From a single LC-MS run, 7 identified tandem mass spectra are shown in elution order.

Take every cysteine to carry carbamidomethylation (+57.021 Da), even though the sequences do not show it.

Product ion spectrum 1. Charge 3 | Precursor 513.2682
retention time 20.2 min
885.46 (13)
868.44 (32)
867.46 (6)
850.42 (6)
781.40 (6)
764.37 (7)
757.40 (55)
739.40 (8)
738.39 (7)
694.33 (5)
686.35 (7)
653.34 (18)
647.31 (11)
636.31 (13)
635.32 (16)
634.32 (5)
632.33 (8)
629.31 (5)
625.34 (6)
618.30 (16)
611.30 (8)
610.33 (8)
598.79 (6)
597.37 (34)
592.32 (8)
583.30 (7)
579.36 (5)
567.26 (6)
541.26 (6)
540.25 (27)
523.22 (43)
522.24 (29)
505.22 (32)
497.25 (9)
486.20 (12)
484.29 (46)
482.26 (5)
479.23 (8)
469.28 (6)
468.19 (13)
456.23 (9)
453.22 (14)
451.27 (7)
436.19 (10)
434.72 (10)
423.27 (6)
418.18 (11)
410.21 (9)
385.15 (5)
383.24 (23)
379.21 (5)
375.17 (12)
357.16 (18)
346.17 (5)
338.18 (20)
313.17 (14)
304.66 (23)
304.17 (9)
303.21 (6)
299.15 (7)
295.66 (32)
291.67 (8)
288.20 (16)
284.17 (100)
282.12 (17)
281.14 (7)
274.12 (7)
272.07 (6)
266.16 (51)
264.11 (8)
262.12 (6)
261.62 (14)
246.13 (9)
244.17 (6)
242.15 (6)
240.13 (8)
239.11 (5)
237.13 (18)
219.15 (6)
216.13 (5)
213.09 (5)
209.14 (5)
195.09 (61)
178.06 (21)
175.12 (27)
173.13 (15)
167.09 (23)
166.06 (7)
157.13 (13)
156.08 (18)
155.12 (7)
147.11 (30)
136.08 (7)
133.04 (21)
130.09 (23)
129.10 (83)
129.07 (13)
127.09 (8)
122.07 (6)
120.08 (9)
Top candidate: GHSK[+43.0058]SIQCLTVHK
Assignment confidence: 0.90
Also possible: [+43.0058]-GHSKSIQCLTVHK (0.05)
Positional isomers that this scan does not fully resolve.
PTMs: carbamylation on K4
Molecular formula: C64H108N22O20S
Monoisotopic mass: 1536.7831 Da
Backbone bonds with an ion: 11 of 12
Assignments (best match):
y1-H2O	129.10
y1-NH3	130.09
immonium C(cam)	133.04
y1	147.11
a2	167.09
b2	195.09
int(VH-CO)	209.14
int(VH)	237.13
int(IQ)	242.15
int(CL-CO)	246.13
b5-H2O++	261.62
b5-NH3++	262.12
b3-H2O	264.11
y2-H2O	266.16
int(CL)	274.12
b3	282.12
y2	284.17
int(TVH)	338.18
int(SK[+43.0058]S)	346.17
int(CLT-H2O)	357.16
int(CLT)	375.17
y6++	379.21
y3	383.24
y7-NH3++	434.72
b4-NH3	436.19
int(LTVH)	451.27
b4	453.22
y4	484.29
b5-H2O	522.24
b5-NH3	523.22
b5	540.25
y5-H2O	579.36
y5	597.37
a6	625.34
b6-H2O	635.32
b6-NH3	636.31
b6	653.34
y6-H2O	739.40
y6	757.40
b7-NH3	764.37
b7	781.40
y7-H2O	867.46
y7-NH3	868.44
y7	885.46

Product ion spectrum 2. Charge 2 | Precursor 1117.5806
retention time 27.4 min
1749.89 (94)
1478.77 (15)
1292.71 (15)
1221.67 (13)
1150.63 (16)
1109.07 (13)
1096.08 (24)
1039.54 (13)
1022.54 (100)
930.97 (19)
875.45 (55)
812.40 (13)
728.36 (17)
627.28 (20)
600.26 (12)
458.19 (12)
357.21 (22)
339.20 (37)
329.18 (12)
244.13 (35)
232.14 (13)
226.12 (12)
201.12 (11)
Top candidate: [+43.0058]-LSLQPSSGEAAKPLGKHEEGR
Assignment confidence: 0.99
PTMs: carbamylation on the N-terminus
Molecular formula: C94H156N30O33
Monoisotopic mass: 2233.1451 Da
Backbone bonds with an ion: 12 of 20
Assignments:
int(SL)	201.12
b2-H2O	226.12
y2	232.14
b2	244.13
int(SLQ)	329.18
b3-H2O	339.20
b3	357.21
int(PSSGE)	458.19
y5	627.28
y7	812.40
y17++	875.45
y18-NH3++	930.97
y9	1022.54
y20++	1039.54
precursor-NH3++	1109.07
y10	1150.63
y11	1221.67
y12	1292.71
y14	1478.77
y17	1749.89

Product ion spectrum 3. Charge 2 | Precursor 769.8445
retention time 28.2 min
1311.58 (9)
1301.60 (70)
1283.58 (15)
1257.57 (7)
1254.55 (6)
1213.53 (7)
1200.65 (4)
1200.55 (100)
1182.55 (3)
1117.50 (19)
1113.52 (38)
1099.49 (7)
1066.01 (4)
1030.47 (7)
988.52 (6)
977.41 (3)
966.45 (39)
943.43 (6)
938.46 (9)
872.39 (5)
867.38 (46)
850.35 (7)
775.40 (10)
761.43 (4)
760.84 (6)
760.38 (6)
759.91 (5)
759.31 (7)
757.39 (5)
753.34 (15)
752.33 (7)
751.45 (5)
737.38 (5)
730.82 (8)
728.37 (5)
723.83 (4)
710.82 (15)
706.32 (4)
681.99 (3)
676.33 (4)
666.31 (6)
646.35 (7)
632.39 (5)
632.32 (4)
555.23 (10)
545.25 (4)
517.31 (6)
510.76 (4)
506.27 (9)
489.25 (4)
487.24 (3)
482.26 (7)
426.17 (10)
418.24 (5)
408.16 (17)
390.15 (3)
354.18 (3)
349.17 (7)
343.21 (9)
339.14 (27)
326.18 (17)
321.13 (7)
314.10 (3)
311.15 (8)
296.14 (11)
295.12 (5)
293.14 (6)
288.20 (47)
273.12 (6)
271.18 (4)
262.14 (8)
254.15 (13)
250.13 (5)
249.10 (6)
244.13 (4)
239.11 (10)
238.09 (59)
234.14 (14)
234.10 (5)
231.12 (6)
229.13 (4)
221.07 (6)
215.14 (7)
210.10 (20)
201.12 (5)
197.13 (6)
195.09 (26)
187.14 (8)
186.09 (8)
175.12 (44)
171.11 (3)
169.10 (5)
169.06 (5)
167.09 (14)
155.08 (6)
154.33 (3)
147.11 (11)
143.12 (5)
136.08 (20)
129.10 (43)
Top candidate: [+43.0058]-GHTSFVNSCYPAR
Assignment confidence: 0.99
PTMs: carbamylation on the N-terminus
Molecular formula: C65H95N21O21S
Monoisotopic mass: 1537.6732 Da
Backbone bonds with an ion: 10 of 12
Assignments:
immonium Y	136.08
int(PA)	169.10
y1	175.12
a2	210.10
y2-NH3	229.13
b2	238.09
int(HT)	239.11
a3	311.15
b3-H2O	321.13
y3-NH3	326.18
b3	339.14
y3	343.21
b4-H2O	408.16
b4	426.17
y4-NH3	489.25
y4	506.27
b5-H2O	555.23
y5	666.31
y12-H2O++	710.82
y6	753.34
precursor-H2O++	760.84
y7-NH3	850.35
y7	867.38
y8	966.45
y9	1113.52
y10	1200.55
y11-H2O	1283.58
y11	1301.60

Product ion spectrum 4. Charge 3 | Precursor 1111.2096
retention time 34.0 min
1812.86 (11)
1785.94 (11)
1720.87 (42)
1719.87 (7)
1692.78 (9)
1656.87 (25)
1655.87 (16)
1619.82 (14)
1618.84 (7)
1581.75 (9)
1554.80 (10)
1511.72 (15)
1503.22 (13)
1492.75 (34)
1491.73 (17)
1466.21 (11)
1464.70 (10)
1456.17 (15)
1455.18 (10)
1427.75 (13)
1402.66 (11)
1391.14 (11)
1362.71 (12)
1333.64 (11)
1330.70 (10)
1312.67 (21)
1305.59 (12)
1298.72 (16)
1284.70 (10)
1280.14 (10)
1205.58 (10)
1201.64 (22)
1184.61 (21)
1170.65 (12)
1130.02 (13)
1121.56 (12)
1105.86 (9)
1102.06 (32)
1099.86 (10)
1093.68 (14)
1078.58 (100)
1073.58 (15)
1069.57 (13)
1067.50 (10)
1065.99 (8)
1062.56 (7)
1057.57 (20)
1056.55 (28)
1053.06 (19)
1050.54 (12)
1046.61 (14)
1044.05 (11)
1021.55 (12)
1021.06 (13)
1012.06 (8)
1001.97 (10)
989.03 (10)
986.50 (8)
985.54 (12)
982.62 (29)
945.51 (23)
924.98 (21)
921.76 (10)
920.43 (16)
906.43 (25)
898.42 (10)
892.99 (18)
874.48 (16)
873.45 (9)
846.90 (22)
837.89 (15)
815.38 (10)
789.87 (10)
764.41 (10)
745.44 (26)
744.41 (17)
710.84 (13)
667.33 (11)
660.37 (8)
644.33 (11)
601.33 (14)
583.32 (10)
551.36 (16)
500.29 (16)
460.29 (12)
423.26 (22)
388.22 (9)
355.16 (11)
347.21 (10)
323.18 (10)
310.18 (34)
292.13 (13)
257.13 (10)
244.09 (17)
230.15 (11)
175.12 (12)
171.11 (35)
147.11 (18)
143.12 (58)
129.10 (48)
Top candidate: AVETKDERFEQSASNFYQQQAEGHKLYK
Assignment confidence: 0.99
PTMs: none
Molecular formula: C146H219N41O49
Monoisotopic mass: 3330.5905 Da
Backbone bonds with an ion: 19 of 27
Assignments:
y1-H2O	129.10
a2	143.12
y1	147.11
b2	171.11
int(TK)	230.15
int(QQ)	257.13
int(YQ)	292.13
y2	310.18
int(GHK)	323.18
y3	423.26
y4	551.36
b6	644.33
b11++	667.33
b12++	710.84
y6	745.44
b14++	789.87
b15-H2O++	837.89
b15++	846.90
y7	874.48
b16++	920.43
y8	945.51
b17++	1001.97
y9-NH3	1056.55
b18++	1065.99
y9	1073.58
b19++	1130.02
y10-NH3	1184.61
y10	1201.64
b10	1205.58
y11-NH3	1312.67
b11	1333.64
b24++	1391.14
b12-H2O	1402.66
b25++	1455.18
y24++	1466.21
y12	1492.75
b26-NH3++	1503.22
b26++	1511.72
b15	1692.78

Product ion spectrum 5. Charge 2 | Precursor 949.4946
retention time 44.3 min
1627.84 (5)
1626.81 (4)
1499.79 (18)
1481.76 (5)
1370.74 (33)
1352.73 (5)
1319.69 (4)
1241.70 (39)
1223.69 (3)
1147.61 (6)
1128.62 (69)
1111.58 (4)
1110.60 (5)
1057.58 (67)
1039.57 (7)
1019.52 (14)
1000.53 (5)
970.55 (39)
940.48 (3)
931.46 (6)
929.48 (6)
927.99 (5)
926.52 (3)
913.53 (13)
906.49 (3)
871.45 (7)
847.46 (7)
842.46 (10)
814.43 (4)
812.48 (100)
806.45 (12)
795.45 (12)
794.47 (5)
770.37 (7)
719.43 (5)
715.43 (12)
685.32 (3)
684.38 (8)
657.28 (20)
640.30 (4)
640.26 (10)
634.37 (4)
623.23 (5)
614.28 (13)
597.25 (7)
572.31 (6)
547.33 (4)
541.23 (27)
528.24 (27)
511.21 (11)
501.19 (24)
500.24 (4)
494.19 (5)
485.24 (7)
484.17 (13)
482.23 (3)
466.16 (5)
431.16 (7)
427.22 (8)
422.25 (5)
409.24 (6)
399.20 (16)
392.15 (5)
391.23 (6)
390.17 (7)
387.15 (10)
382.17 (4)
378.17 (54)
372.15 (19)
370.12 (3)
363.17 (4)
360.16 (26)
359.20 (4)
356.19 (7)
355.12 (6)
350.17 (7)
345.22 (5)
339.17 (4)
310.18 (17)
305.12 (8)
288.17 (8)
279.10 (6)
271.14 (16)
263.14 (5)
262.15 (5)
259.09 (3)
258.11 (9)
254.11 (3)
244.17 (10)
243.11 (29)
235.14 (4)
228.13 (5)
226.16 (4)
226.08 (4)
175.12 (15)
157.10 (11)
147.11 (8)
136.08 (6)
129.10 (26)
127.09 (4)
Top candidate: [+43.0058]-INQEELASGTPPARFPK
Assignment confidence: 0.99
PTMs: carbamylation on the N-terminus
Molecular formula: C83H132N24O27
Monoisotopic mass: 1896.9694 Da
Backbone bonds with an ion: 15 of 16
Assignments:
a1	129.10
y1	147.11
b1	157.10
y2-H2O	226.16
int(NQ)	243.11
y2	244.17
b2-NH3	254.11
int(QE)	258.11
int(EE)	259.09
b2	271.14
int(NQE)	372.15
b3-NH3	382.17
int(QEE)	387.15
y3	391.23
b3	399.20
int(PPAR)	422.25
int(NQEE)	501.19
b4-NH3	511.21
b4	528.24
y4	547.33
b5-NH3	640.26
b5	657.28
y6	715.43
b6	770.37
y7-NH3	795.45
y7	812.48
y15++	814.43
y16++	871.45
y8	913.53
precursor-H2O++	940.48
y9	970.55
y10-H2O	1039.57
y10	1057.58
y11-H2O	1110.60
y11-NH3	1111.58
y11	1128.62
y12-H2O	1223.69
y12	1241.70
y13-H2O	1352.73
y13	1370.74
y14	1499.79
y15	1627.84

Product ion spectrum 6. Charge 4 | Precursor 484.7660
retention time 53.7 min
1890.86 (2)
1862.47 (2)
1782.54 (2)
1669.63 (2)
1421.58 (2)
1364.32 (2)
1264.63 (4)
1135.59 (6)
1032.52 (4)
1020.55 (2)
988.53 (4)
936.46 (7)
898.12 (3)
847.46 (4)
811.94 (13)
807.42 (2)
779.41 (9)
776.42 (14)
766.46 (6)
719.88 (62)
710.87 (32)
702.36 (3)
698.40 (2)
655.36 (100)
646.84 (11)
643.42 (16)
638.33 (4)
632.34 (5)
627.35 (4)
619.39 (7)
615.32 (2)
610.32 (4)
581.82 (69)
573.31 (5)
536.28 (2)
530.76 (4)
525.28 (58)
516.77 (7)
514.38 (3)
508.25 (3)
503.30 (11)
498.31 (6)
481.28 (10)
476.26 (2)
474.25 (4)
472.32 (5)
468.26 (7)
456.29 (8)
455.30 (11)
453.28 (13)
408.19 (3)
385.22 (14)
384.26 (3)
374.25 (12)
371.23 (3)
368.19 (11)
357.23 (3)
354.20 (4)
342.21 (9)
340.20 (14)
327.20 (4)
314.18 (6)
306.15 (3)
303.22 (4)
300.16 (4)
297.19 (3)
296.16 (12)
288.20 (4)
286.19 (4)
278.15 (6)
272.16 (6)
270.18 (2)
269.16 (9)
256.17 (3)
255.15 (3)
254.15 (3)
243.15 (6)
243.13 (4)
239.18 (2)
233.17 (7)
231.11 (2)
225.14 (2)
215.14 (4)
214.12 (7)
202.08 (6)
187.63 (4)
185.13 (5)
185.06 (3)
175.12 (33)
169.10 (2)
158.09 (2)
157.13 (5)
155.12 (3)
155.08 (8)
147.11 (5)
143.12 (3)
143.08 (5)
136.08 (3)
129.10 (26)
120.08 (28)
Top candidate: [+43.0058]-KAAALEFLNRFEEAKR
Assignment confidence: 0.99
PTMs: carbamylation on the N-terminus
Molecular formula: C86H138N26O25
Monoisotopic mass: 1935.0326 Da
Backbone bonds with an ion: 14 of 15
Assignments:
immonium F	120.08
int(AA)	143.08
int(AL-CO)	157.13
y1-NH3	158.09
y1	175.12
int(AL)	185.13
y3++	187.63
int(AAA)	214.12
int(LE-CO)	215.14
b2-H2O	225.14
int(LE)	243.13
b2	243.15
int(AAL)	256.17
a3	286.19
y2	303.22
b3	314.18
int(AAAL)	327.20
y3-NH3	357.23
b4-NH3	368.19
y3	374.25
b4	385.22
y7++	468.26
b5-NH3	481.28
b5	498.31
y4	503.30
y8-NH3++	516.77
y8++	525.28
y9-NH3++	573.31
y9++	581.82
b6-NH3	610.32
b6	627.35
y5	632.34
y10-NH3++	646.84
y10++	655.36
y11-H2O++	710.87
y11++	719.88
y12++	776.42
y6	779.41
y13++	811.94
y14++	847.46
y8-NH3	1032.52

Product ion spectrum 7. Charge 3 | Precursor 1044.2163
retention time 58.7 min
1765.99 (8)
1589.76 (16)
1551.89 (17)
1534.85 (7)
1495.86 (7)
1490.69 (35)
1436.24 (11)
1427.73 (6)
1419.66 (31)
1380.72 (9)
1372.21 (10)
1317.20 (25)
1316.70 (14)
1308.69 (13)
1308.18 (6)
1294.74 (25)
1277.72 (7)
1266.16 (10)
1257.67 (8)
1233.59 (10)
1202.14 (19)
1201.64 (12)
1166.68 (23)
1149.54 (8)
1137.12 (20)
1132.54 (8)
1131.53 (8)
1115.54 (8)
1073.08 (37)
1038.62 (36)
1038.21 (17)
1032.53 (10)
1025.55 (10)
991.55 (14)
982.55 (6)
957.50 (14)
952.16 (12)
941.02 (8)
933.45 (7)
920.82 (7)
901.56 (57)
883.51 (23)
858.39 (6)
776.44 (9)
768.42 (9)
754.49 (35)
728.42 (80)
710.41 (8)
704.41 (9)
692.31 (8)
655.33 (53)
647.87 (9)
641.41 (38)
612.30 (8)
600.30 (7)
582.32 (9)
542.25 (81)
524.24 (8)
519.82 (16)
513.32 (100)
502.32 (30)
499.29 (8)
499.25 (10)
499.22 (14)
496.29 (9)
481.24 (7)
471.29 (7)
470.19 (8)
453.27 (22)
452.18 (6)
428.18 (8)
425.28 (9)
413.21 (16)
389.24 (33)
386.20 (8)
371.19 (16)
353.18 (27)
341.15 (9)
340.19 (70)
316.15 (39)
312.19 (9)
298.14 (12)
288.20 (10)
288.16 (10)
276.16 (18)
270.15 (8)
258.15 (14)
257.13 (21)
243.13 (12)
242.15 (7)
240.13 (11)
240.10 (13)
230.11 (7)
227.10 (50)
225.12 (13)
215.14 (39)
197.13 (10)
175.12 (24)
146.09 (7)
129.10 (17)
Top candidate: EIQQTEEKYTDTLGSIQQHFLKPLQR
Assignment confidence: 0.99
PTMs: none
Molecular formula: C138H220N38O45
Monoisotopic mass: 3129.6095 Da
Backbone bonds with an ion: 20 of 25
Assignments:
y1	175.12
a2	215.14
b2-H2O	225.12
int(QT)	230.11
int(EK-H2O)	240.13
int(IQ)	242.15
b2	243.13
int(QQ)	257.13
int(EK)	258.15
b3-H2O	353.18
b3	371.19
int(GSIQ)	386.20
b4-H2O	481.24
y4-NH3	496.29
b4	499.25
y4	513.32
y8++	519.82
b5	600.30
y5	641.41
y10++	647.87
y11++	704.41
y6	754.49
y13++	776.44
b7	858.39
y15++	883.51
y7	901.56
y23+++	920.82
y16++	941.02
y17++	991.55
precursor-H2O+++	1038.21
y8	1038.62
y18++	1073.08
b19++	1115.54
b9-H2O	1131.53
b9-H2O isotope	1132.54
y19++	1137.12
b9	1149.54
y9	1166.68
y20++	1201.64
y20++ isotope	1202.14
y21-NH3++	1257.67
y21++	1266.16
y10-NH3	1277.72
y10	1294.74
y22-NH3++	1308.18
y22-NH3++ isotope	1308.69
y22++	1316.70
y22++ isotope	1317.20
y23-NH3++	1372.21
y23++	1380.72
y24-NH3++	1436.24
y13-NH3	1534.85
y13	1551.89

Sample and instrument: This one is from Homo sapiens. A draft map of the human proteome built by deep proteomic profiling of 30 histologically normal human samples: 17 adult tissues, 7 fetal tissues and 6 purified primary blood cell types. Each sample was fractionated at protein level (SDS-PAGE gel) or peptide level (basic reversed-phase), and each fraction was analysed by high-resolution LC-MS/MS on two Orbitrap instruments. Digestion: trypsin. Fragmentation type: HCD.